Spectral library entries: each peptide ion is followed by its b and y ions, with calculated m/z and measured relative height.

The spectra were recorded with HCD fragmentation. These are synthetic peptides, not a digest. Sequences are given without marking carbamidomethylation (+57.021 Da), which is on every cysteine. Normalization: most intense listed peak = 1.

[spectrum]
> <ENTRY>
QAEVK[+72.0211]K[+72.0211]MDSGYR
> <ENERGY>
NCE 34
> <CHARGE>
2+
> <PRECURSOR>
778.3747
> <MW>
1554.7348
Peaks
1356.646(0.280) [y10+] 1227.604(0.346) [y9+] 1218.567(0.104) [b10+] 1128.535(0.727) [y8+] 928.419(1.000) [y7+]
728.303(0.717) [y6+] 597.263(0.366) [y5+] 564.771(0.109) [y8++] 482.236(0.708) [y4+] 428.214(0.080) [b4+]
395.204(0.081) [y3+] 329.146(0.280) [b3+] 200.103(0.291) [b2+] 175.119(0.854) [y1+]

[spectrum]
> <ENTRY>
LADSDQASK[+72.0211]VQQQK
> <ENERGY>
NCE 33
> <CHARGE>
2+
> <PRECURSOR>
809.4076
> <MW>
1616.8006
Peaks
1504.724(0.045) [y13+] 1433.687(0.175) [y12+] 1318.660(0.182) [y11+] 1231.628(0.229) [y10+] 1215.585(0.036) [b11+]
1116.601(0.258) [y9+] 1087.527(0.026) [b10+] 988.542(0.828) [y8+] 917.505(1.000) [y7+] 830.473(0.331) [y6+]
701.310(0.080) [b7+] 630.357(0.547) [y5+] 630.273(0.072) [b6+] 558.804(0.009) [y9++] 531.289(0.544) [y4+]
502.214(0.144) [b5+] 459.256(0.013) [y7++] 403.230(0.244) [y3+] 387.187(0.076) [b4+] 300.155(0.258) [b3+]
275.171(0.163) [y2+] 185.128(0.401) [b2+] 147.113(0.127) [y1+]

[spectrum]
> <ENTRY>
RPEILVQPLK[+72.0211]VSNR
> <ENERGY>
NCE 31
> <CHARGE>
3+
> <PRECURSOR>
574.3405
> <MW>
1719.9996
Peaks
1046.636(0.081) [b9+] 1013.574(0.098) [y8+] 933.552(0.062) [b8+] 885.515(1.000) [y7+] 836.499(0.583) [b7+]
788.462(0.337) [y6+] 708.440(0.434) [b6+] 675.378(0.701) [y5+] 609.372(0.512) [b5+] 496.288(0.124) [b4+]
475.262(0.447) [y4+] 467.279(0.081) [b8++] 443.261(0.256) [y7++] 418.753(0.060) [b7++] 376.194(0.341) [y3+]
354.724(0.226) [b6++] 338.193(0.061) [y5++] 305.190(0.092) [b5++] 289.162(0.095) [y2+] 175.119(0.960) [y1+]

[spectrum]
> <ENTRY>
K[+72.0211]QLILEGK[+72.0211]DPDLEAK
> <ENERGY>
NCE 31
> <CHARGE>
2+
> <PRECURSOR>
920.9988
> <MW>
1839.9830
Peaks
1512.816(0.111) [y13+] 1399.731(0.159) [y12+] 1381.721(0.014) [b11+] 1286.647(0.434) [y11+] 1173.563(0.181) [y10+]
1169.641(0.070) [b9+] 1054.614(0.028) [b8+] 1044.521(0.394) [y9+] 987.499(0.094) [y8+] 797.477(0.024) [b6+]
787.383(0.136) [y7+] 700.369(0.025) [y12++] 672.356(0.464) [y6+] 668.434(0.026) [b5+] 555.350(0.335) [b4+]
522.764(0.026) [y9++] 494.253(0.069) [y8++] 460.277(0.104) [y4+] 442.266(0.765) [b3+] 347.193(0.087) [y3+]
329.182(1.000) [b2+] 218.150(0.621) [y2+] 147.113(0.415) [y1+]

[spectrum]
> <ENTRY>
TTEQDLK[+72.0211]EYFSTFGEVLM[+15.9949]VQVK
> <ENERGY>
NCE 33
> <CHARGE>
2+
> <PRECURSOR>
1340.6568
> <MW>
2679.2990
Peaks
1663.840(0.223) [y14+] 1500.777(0.333) [y13+] 1353.708(0.393) [y12+] 1266.676(0.241) [y11+] 1018.560(0.474) [y9+]
733.428(0.459) [y6+] 688.315(0.331) [b6+] 620.344(0.544) [y5+] 575.231(0.777) [b5+] 473.308(1.000) [y4+]
374.240(0.662) [y3+] 246.181(0.187) [y2+] 203.103(0.200) [b2+] 147.113(0.533) [y1+]

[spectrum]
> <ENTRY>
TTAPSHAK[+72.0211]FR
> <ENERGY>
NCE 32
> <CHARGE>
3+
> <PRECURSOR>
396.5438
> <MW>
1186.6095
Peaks
914.484(0.113) [y7+] 817.432(0.258) [y6+] 730.399(0.162) [y5+] 593.341(0.370) [y4+] 543.788(0.059) [y9++]
522.303(0.144) [y3+] 493.264(0.582) [y8++] 457.746(1.000) [y7++] 409.219(0.242) [y6++] 371.193(0.012) [b4+]
365.703(0.419) [y5++] 322.187(0.054) [y2+] 203.103(0.181) [b2+]

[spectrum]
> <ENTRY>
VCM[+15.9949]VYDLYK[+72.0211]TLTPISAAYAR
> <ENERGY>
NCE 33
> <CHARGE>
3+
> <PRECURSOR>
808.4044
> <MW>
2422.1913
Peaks
1363.758(0.035) [y12+] 1163.642(0.188) [y11+] 1062.594(0.156) [y10+] 949.510(0.413) [y9+] 848.462(1.000) [y8+]
751.410(0.066) [y7+] 638.326(0.190) [y6+] 551.294(0.057) [y5+] 480.257(0.036) [y4+] 475.259(0.026) [y9++]
424.735(0.059) [y8++] 409.219(0.028) [y3+] 246.156(0.013) [y2+] 175.119(0.104) [y1+]

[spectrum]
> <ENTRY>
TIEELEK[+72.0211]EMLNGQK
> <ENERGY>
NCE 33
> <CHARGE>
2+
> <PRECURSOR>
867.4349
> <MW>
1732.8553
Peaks
1148.562(0.123) [y9+] 1044.510(1.000) [b8+] 1019.519(0.129) [y8+] 559.320(0.112) [y5+] 446.236(0.722) [y4+]
332.193(0.096) [y3+] 215.139(0.240) [b2+] 147.113(0.260) [y1+]